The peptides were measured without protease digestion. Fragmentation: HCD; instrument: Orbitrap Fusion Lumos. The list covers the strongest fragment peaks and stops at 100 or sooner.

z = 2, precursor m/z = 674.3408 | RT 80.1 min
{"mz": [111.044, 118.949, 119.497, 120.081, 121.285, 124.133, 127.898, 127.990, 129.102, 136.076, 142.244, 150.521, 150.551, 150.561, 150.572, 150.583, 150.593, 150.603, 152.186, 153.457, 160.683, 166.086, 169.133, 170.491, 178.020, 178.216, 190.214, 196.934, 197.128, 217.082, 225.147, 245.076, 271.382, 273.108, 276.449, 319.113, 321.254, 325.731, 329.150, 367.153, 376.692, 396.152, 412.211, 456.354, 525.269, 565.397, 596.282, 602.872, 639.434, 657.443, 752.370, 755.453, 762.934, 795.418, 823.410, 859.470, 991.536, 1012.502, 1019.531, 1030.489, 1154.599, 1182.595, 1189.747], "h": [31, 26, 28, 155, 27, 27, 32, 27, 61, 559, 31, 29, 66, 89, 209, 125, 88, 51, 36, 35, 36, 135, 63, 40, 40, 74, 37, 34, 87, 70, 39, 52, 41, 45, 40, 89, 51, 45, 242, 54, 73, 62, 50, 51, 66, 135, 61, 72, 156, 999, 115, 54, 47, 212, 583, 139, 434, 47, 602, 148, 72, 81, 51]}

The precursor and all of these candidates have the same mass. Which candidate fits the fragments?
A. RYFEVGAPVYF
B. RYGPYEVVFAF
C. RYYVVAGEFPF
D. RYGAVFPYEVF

The answer is A, RYFEVGAPVYF. Matches among the b and y ions: 10 for A, 2 for B, 3 for C and 2 for D.

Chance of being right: 99%
Peak labels:
  120.081 F immonium
  136.076 Y immonium
  166.086 y(1)
  329.150 y(2)
  376.692 b(6)++
  412.211 b(7)++
  525.269 y(4)
  596.282 b(4)
  752.370 b(6)
  795.418 a(7)
  823.410 b(7)
  991.536 a(9)
  1019.531 b(9)
  1154.599 a(10)
  1182.595 b(10)